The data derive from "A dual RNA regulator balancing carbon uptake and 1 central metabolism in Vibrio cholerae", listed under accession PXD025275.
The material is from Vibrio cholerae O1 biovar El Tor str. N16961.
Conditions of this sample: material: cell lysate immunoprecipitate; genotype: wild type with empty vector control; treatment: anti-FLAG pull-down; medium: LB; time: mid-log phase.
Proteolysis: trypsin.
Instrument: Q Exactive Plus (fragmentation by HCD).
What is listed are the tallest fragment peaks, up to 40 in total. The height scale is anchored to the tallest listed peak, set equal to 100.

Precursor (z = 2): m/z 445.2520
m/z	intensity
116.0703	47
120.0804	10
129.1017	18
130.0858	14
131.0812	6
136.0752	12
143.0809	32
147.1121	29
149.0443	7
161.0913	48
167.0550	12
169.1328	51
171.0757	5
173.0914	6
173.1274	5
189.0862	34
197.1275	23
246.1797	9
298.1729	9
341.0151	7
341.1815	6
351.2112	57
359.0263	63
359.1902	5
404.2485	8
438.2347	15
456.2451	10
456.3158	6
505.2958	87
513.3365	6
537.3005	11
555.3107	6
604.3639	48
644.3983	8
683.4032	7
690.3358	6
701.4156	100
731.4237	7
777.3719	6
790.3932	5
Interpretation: STPVTGTVK, 0.99
Elemental formula: C38H68N10O14
Theoretical neutral mass: 888.4916 Da
Cleavages seen: 6 of 8
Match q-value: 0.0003
Protein match: Cold shock DNA-binding domain protein (VC_A0184, Q9KMY2)
Position in protein: 2-10
Precursor neutral mass: 888.489 Da
Marked peaks:
116.0703	47	unknown
120.0804	10	unknown
129.1017	18	y1-H2O+
130.0858	14	y1-NH3+
131.0812	6	unknown
136.0752	12	unknown
143.0809	32	unknown
147.1121	29	y1+
149.0443	7	unknown
161.0913	48	a2+
167.0550	12	unknown
169.1328	51	int(PV-CO)
171.0757	5	b2-H2O+
173.0914	6	unknown
173.1274	5	unknown
189.0862	34	b2+
197.1275	23	int(PV)
246.1797	9	y2+
298.1729	9	int(TPV)
341.0151	7	unknown
341.1815	6	unknown
351.2112	57	y7++
359.0263	63	unknown
359.1902	5	int(VTGT)
404.2485	8	y4+
438.2347	15	unknown
456.2451	10	int(PVTGT)
456.3158	6	unknown
505.2958	87	y5+
513.3365	6	unknown
537.3005	11	unknown
555.3107	6	int(PVTGTV)
604.3639	48	y6+
644.3983	8	unknown
683.4032	7	y7-H2O+
690.3358	6	unknown
701.4156	100	y7+
731.4237	7	unknown
777.3719	6	unknown
790.3932	5	unknown